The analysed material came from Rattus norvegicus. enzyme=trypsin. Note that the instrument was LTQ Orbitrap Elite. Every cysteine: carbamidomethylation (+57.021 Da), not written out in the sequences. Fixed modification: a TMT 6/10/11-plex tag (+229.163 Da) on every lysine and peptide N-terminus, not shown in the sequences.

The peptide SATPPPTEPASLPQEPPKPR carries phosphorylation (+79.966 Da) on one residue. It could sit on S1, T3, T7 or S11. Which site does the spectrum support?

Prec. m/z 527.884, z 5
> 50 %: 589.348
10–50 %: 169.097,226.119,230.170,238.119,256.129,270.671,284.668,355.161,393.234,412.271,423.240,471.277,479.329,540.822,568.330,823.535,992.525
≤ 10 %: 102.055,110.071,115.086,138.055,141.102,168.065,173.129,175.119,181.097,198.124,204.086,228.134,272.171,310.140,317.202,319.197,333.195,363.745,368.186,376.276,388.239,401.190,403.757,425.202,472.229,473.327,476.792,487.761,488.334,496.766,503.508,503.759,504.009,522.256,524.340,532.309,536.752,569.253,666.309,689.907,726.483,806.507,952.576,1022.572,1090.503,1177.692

It is on T3, making the peptide SAT[Phospho]PPPTEPASLPQEPPKPR. It is T3, and not S1, that fits b1 at 317.202 and b2 at 388.239. Placement on T3 fits b3 at 569.253 and b4 at 666.309; placement on T7 does not. On the basis of b3 at 569.253, b4 at 666.309 and b8 at 1090.503, the site that fits is T3, not S11.

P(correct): 99%
Annotated peaks:
102.055 → imm. E
141.102 → PA-CO internal
169.097 → PA internal
175.119 → y1
198.124 → PQ-CO internal
226.119 → PQ internal
230.170 → whole tag
238.119 → PAS-H2O internal
256.129 → PAS internal
272.171 → y2
317.202 → b1
355.161 → PQE internal
363.745 → y4++
388.239 → b2
393.234 → y8+++
403.757 → y5-NH3++
412.271 → y5++
425.202 → PPTE internal
471.277 → b3-H3PO4
476.792 → y6++
522.256 → PPPTE internal
532.309 → y7-NH3++
540.822 → y7++
568.330 → b4-H3PO4
569.253 → b3
589.348 → y8++
666.309 → b4
726.483 → y4
806.507 → y5-NH3
823.535 → y5
952.576 → y6
992.525 → b8-H3PO4
1090.503 → b8
1177.692 → y8